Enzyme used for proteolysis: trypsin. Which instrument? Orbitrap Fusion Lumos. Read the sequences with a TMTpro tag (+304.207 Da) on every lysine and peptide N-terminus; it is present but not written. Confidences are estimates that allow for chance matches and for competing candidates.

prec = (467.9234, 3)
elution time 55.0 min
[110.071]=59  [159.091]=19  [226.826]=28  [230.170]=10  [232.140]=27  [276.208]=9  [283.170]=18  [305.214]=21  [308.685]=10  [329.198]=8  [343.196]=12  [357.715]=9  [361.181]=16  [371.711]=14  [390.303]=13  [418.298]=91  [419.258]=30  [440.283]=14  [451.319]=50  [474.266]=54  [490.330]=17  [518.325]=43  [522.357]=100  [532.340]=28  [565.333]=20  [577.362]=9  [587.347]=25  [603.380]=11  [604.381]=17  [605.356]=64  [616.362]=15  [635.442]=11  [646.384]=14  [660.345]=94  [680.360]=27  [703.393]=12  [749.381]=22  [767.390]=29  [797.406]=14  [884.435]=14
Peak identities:
232.14: y2 +GR
361.18: y3 +E
474.27: y4 +L
660.35: y5 +W
797.41: y6 +H
884.44: y7 +S
419.26: b2 +GG
518.33: b3 +V
605.36: b4 +S
371.71: b5++ +H
587.35: b4-H2O
490.33: a3
577.36: a4
110.07: Imm-H
159.09: Imm-W
305.21: intact tag
Match: GGVSHWLEGR - very high
Mods: only the fixed ones
Bond coverage: 7 of 9
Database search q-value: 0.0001
Neutral mass: 1400.748 Da
Order taken from the database: G1-G2, G9-R10